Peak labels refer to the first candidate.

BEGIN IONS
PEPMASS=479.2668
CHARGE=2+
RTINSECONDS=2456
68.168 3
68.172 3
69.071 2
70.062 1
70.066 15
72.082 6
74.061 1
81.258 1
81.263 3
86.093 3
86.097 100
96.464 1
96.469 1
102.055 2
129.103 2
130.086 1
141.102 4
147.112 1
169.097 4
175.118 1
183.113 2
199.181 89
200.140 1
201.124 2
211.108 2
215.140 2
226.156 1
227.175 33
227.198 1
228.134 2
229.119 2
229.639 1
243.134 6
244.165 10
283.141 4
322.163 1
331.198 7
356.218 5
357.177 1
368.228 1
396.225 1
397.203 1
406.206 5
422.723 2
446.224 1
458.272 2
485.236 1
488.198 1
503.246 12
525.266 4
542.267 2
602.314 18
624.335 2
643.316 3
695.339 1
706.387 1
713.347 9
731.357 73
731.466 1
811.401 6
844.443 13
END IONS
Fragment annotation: 147.112 y(1); 244.165 y(2); 331.198 y(3); 446.224 y(4); 503.246 y(5); 602.314 y(6); 731.357 y(7); 844.443 y(8); 422.723 y(8)^2+; 227.175 b(2); 356.218 b(3); 129.103 y(1)-18; 130.086 y(1)-17; 226.156 y(2)-18; 485.236 y(5)-18; 713.347 y(7)-18; 357.177 y(7)-18^2+; 199.181 a(2); 201.124 internal EV-28; 211.108 internal EV-18; 215.140 internal IE-28; 229.119 internal EV; 243.134 internal IE; 70.066 imm(P); 72.082 imm(V); 86.097 imm(L/I); 102.055 imm(E)
Possible sequences:
#1 IIEVGDSPK [99%]
Modifications: none | Monoisotopic mass: 956.5179 Da | Cleavages seen: 8 of 8 | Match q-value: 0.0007 | Measured neutral mass: 956.519 Da | Residues whose order the peaks leave open: none

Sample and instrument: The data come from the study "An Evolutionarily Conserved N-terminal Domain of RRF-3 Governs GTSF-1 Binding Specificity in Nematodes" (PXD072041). The study's record names Caenorhabditis briggsae and Pristionchus pacificus. Protein digestion was performed with trypsin. Recorded with HCD fragmentation (instrument: Q Exactive Plus).